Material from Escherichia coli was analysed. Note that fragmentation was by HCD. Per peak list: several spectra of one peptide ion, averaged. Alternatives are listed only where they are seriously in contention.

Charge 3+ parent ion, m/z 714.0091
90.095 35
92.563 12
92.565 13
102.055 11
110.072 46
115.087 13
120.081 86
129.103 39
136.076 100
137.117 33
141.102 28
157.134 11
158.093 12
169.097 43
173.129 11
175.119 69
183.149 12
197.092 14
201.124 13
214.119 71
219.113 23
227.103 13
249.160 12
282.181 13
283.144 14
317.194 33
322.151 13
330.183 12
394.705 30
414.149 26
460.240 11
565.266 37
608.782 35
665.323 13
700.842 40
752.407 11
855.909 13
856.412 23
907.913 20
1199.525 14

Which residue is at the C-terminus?
Arginine (R)

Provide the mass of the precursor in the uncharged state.
M = (m/z − 1.00728) × 3 = 2139.005 Da.

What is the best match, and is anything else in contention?
VNICYFALSPEDEARDAAR (99%)

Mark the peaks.
imm. E	102.055
imm. F	120.081
imm. Y	136.076
y1-NH3	158.093
int(LS-CO)	173.129
y1	175.119
b2-NH3	197.092
int(LS)	201.124
b2	214.119
int(FA)	219.113
int(PE)	227.103
y3	317.194
y6²⁺	330.183
y7²⁺	394.705
int(CYF)	414.149
y10²⁺	565.266
y11²⁺	608.782
y12²⁺	665.323
y13²⁺	700.842
y15²⁺	855.909
y15²⁺ isotope	856.412
y11-NH3	1199.525

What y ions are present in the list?
y1, y3, y6, y7, y10, y11, y12, y13 and y15.

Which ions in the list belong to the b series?
b2.